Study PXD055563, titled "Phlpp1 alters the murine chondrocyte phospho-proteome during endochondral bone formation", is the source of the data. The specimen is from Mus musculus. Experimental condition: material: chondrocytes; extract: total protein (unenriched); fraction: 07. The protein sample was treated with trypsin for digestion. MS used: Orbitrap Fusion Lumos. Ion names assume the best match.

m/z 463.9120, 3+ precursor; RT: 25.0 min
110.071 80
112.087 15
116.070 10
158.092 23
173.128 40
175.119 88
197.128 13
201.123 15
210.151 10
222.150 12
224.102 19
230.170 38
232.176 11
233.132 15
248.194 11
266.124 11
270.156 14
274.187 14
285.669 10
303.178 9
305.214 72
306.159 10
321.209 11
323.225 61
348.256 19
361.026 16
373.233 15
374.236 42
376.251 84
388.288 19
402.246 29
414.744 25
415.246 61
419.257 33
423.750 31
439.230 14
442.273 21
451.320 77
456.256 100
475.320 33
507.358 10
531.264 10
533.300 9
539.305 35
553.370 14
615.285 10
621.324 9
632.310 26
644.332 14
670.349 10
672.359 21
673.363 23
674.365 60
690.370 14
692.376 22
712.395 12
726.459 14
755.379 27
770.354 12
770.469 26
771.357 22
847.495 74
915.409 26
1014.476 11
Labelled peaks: y1 175.119; b1 376.251; imm. H 110.071; intact tag 305.214; y4 539.305; b2 475.320; y3 402.246; y6 755.379; y7 915.409; y1-NH3 158.092; a1 348.256; imm. R-NH3 112.087; y4^2 270.156; y2 274.187; y8 1014.476
Proposed sequence: (tmtpro)-AVC(cam)SEHQVR
Estimated confidence: 0.99
PTMs: a TMTpro tag on the N-terminus and carbamidomethylation on C3
Chemical formula: C51[13C]7H97N17[15N]2O18S
Precursor error: -1.0 ppm
Explained intensity: 33%
Organism: Mus musculus
Neutral mass: 1388.714 Da